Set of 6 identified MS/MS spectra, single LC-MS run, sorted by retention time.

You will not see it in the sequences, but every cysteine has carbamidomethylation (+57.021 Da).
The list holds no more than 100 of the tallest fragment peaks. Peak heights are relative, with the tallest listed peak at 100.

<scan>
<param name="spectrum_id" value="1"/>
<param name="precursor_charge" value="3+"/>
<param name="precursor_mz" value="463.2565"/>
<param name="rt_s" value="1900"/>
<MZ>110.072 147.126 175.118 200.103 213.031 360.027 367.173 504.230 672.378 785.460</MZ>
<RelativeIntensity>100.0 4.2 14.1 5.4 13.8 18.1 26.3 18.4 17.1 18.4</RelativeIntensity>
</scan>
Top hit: HSAAHVLAQAVQR [0.90]
PTMs: none
Mass error: -0.3 ppm
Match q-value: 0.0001
From protein: Threonine--tRNA ligase (thrS, A0AAD3X8C7)
Neutral mass: 1386.748 Da
Residues the ladder does not order: H1-A4, A8-Q12
What each peak is: 110.07 [imm H], 175.12 [y1], 200.10 [internal-AQ], 367.17 [b4], 504.23 [b5], 672.38 [y6], 785.46 [y7]

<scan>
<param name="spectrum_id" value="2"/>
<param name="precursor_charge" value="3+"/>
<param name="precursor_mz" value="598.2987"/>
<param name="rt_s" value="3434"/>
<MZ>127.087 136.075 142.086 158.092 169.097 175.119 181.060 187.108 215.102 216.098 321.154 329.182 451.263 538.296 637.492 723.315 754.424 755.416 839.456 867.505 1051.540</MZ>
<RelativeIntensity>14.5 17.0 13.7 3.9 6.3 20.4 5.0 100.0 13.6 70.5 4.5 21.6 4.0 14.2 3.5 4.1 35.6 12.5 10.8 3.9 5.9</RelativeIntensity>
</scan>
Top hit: DVQQDRPDSTLSLYR [0.90]
PTMs: none
Mass error: -0.5 ppm
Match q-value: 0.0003
Neutral mass: 1791.874 Da
Residues the ladder does not order: D1-V2, Q3-R6, P7-D8, S9-L11, L13-Y14
What each peak is: 136.08 [imm Y], 158.09 [y1-NH3], 175.12 [y1], 187.11 [a2], 215.10 [b2], 321.15 [y2-NH3], 451.26 [y3], 538.30 [y4], 839.46 [y7], 1051.54 [y9]

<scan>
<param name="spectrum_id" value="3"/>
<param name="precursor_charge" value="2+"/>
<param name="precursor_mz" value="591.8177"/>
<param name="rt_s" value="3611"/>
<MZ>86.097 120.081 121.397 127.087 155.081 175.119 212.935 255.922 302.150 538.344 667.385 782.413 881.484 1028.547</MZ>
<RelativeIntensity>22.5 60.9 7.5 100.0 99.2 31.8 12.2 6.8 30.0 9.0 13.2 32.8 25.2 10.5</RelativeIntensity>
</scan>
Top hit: GPFVDEHLLR [0.99]
PTMs: none
Mass error: +1.3 ppm
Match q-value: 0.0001
From protein: Small ribosomal subunit protein uS19 (rpsS, A0A147EWT3)
Neutral mass: 1181.621 Da
Residues the ladder does not order: G1-P2, H7-L9
What each peak is: 86.10 [imm L/I], 120.08 [imm F], 127.09 [a2], 155.08 [b2], 175.12 [y1], 302.15 [b3], 538.34 [y4], 667.39 [y5], 782.41 [y6], 881.48 [y7], 1028.55 [y8]

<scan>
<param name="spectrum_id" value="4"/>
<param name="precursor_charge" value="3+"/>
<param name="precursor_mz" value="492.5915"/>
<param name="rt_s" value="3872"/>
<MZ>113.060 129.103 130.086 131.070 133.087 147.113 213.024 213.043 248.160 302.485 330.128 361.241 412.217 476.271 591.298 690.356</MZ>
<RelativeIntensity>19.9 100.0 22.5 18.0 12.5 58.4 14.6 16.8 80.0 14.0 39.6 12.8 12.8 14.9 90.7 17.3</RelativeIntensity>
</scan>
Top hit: DSKVIDGAVDDLTK [0.90]
PTMs: none
Mass error: +0.8 ppm
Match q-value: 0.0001
From protein: Large ribosomal subunit protein uL5 (rplE, A0A147F4W7)
Neutral mass: 1474.753 Da
Residues the ladder does not order: D1-V9
What each peak is: 129.10 [y1-H2O], 130.09 [y1-NH3], 147.11 [y1], 248.16 [y2], 330.13 [internal-VDD], 361.24 [y3], 412.22 [b4-H2O], 476.27 [y4], 591.30 [y5]

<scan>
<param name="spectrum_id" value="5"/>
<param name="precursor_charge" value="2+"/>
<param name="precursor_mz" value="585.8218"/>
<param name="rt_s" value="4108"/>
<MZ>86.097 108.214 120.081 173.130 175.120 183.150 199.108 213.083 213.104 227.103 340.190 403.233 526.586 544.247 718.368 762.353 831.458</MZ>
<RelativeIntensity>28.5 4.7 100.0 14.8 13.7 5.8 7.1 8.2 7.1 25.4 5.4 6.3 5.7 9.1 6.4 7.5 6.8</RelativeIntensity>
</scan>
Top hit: LPELTVDEVR [0.90]
PTMs: none
Mass error: -0.1 ppm
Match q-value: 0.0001
Neutral mass: 1169.629 Da
Residues the ladder does not order: L1-E3, L4-D7, E8-V9
What each peak is: 86.10 [imm L/I], 175.12 [y1], 183.15 [a2], 340.19 [b3], 403.23 [y3], 831.46 [y7]

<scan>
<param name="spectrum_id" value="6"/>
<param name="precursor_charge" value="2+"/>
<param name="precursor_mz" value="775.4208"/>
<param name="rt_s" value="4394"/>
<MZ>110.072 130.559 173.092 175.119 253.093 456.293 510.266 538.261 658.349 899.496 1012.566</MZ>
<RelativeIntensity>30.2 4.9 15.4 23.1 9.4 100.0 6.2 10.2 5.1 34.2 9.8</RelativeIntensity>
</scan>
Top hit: TAIDHLGAISDPLAR [0.90]
PTMs: none
Mass error: +0.7 ppm
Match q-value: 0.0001
Neutral mass: 1548.827 Da
Residues the ladder does not order: T1-A2, I3-H5, G7-I9, S10-D11, P12-A14
What each peak is: 110.07 [imm H], 173.09 [b2], 175.12 [y1], 253.09 [internal-DH], 456.29 [y4], 510.27 [a5], 538.26 [b5], 658.35 [y6], 899.50 [y9], 1012.57 [y10]

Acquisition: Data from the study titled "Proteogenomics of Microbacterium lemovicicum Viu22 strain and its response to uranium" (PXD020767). The sample was taken from Microbacterium sp. LEw-1055. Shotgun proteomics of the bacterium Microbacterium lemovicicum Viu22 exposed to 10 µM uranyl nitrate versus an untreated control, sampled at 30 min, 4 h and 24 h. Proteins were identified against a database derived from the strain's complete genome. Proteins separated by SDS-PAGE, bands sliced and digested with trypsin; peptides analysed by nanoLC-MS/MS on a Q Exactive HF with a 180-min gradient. The sample: strain: Viu22. For digestion, trypsin was used. MS used: Q Exactive HF.